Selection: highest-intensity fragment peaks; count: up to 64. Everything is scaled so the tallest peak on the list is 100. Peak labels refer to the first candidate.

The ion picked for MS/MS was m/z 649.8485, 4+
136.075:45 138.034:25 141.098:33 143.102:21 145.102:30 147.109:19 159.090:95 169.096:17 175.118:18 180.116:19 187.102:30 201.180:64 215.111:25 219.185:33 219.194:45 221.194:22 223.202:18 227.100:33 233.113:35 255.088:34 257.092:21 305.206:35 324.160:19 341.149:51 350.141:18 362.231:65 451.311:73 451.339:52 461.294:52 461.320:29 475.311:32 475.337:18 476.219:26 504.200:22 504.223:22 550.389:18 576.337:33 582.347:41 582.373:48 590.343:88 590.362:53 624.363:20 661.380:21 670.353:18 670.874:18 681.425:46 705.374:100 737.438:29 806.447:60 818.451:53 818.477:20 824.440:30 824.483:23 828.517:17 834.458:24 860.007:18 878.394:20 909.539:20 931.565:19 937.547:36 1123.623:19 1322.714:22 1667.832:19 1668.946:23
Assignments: 136.075 = Imm-Y; 159.090 = Imm-W; 233.113 = y2; 362.231 = b1; 475.311 = b2; 590.343 = b3; 806.447 = b5-H2O; 824.440 = b5; 860.007 = b9++; 878.394 = y8; 909.539 = a6; 937.547 = b6; 1123.623 = b7
Top hit: (itraq8)-GIDFSLWYK(itraq8)PENYAADV, 99%
Modifications: an iTRAQ 8-plex tag on the N-terminus and an iTRAQ 8-plex tag on K9
Error: +6.9 ppm
Bond coverage: 8 of 16
Neutral mass: 2595.365 Da

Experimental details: Source organism: Arachis hypogaea. Experimental condition: run type: fraction series; material: shell; extract: high-pH reversed-phase peptide fraction; itraq channels: mixed treatment conditions. Proteolysis: trypsin. Data acquired on TripleTOF 5600.